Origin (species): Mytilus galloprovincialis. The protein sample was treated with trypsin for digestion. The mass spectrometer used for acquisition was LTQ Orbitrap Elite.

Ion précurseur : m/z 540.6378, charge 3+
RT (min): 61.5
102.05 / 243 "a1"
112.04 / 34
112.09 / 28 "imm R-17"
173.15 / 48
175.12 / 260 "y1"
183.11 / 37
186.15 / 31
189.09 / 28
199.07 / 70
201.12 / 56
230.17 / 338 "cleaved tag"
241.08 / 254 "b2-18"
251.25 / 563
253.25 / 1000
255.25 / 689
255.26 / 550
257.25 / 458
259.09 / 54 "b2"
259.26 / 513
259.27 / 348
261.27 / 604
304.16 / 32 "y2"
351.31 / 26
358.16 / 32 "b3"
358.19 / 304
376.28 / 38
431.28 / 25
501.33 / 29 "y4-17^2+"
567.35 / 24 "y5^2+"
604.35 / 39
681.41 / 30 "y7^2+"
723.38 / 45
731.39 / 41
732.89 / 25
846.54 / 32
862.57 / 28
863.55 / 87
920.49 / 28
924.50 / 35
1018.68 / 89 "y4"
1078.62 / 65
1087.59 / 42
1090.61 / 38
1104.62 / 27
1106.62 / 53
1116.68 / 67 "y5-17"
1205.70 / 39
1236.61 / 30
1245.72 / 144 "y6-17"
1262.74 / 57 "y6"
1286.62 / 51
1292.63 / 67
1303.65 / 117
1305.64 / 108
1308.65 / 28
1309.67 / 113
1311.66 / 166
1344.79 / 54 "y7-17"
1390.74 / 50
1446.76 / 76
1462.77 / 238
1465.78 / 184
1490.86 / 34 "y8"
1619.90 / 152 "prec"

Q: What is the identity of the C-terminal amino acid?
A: That is arginine (R).

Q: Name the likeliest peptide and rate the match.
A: (ac)-SEVEDK(tmt)K(tmt)ER (99%)

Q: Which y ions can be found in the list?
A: y1, y2, y4, y5, y6, y7 and y8.

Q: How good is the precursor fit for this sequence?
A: Taking 540.6383 as the calculated m/z, the error equals -1.0 ppm.